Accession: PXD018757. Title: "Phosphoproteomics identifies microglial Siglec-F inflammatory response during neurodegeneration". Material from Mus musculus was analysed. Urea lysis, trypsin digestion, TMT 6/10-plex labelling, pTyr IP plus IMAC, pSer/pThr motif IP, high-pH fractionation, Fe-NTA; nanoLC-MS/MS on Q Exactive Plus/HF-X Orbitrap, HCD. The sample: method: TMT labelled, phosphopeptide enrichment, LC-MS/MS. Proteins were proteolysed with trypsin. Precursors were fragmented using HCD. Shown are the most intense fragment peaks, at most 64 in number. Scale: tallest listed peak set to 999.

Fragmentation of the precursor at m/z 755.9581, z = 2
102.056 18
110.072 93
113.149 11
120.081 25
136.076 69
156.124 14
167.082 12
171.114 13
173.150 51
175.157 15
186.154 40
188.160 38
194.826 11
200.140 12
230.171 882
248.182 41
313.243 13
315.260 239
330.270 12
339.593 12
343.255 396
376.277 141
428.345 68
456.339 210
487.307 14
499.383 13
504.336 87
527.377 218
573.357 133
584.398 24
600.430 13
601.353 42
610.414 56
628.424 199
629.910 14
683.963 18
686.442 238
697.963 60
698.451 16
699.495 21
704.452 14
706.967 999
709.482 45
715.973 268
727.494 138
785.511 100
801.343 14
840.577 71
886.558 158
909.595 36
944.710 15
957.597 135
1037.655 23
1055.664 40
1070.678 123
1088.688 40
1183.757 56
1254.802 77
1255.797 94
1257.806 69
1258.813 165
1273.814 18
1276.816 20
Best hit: [TMT6plex]-LLATVLS[Phospho]QK[TMT6plex] (99%)
Modifications: a TMT 6/10/11-plex tag on the N-terminus, phosphorylation on S7 and a TMT 6/10/11-plex tag on K9
Chemical formula: C60[13C]8H122N13[15N]2O20P
Calculated mass: 1509.8937 Da
Mass error: +5.2 ppm
Explained intensity: 75%
Species: Mus musculus
Observed mass: 1509.902 Da
Order not fixed by the main ion series: none
Ion assignments:
- 706.967: parent-H3PO4 2+
- 230.171: whole tag
- 343.255: b1
- 315.260: a1
- 686.442: y4-H3PO4
- 527.377: b3
- 456.339: b2
- 628.424: b4
- 886.558: y6-H3PO4
- 376.277: y1
- 727.494: b5
- 957.597: y7-H3PO4
- 573.357: y3-H3PO4
- 1070.678: y8-H3PO4
- 785.511: y5-H3PO4
- 504.336: y2
- 840.577: b6
- 428.345: a2
- 610.414: b4-H2O
- 709.482: b5-H2O
- 909.595: b7-H3PO4
- 1037.655: b8-H3PO4
- 699.495: a5
- 487.307: y2-NH3
- 600.430: a4
- 499.383: a3